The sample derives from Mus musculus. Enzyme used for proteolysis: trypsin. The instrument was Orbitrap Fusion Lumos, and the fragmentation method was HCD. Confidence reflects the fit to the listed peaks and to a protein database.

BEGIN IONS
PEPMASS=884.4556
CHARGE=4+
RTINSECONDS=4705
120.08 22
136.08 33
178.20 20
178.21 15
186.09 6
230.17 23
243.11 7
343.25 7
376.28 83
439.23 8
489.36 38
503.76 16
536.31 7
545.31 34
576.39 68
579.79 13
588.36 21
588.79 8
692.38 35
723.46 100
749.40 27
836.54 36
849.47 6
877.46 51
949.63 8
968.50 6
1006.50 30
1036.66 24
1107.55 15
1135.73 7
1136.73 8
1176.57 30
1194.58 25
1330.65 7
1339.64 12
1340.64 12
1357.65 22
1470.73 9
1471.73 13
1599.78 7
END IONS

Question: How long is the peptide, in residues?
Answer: A total of 28 residues.

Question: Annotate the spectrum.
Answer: 376.28 (y1), 489.36 (y2), 576.39 (y3), 723.46 (y4), 836.54 (y5), 949.63 (y6), 1036.66 (y7), 1135.73 (y8), 343.25 (b1), 545.31 (b3), 692.38 (b4), 749.40 (b5), 877.46 (b6), 1006.50 (b7), 1107.55 (b8), 1194.58 (b9), 1357.65 (b10), 1470.73 (b11), 1599.78 (b12), 1176.57 (b9-H2O), 1339.64 (b10-H2O), 849.47 (a6), 186.09 (int GQ), 243.11 (int NQ), 120.08 (Imm-F), 136.08 (Imm-Y), 230.17 (whole tag), 1136.73 (y8 M+1), 1340.64 (b10-H2O M+1), 1471.73 (b11 M+1)

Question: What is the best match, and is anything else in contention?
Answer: [TMT6plex]-LSDFGQETSYIEDNSNQNGAVSLIFSLK[TMT6plex], 99%

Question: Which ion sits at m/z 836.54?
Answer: What appears at m/z 836.54 is y5, namely the last 5 residues (IFSLK), charge 1+.

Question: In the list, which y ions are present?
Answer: y1, y2, y3, y4, y5, y6, y7 and y8.

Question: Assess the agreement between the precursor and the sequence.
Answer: m/z calculated: 884.4556. Resulting error: 0.0 ppm.

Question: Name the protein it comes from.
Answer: Phenylalanine-4-hydroxylase (Pah, P16331), residues 15 to 42.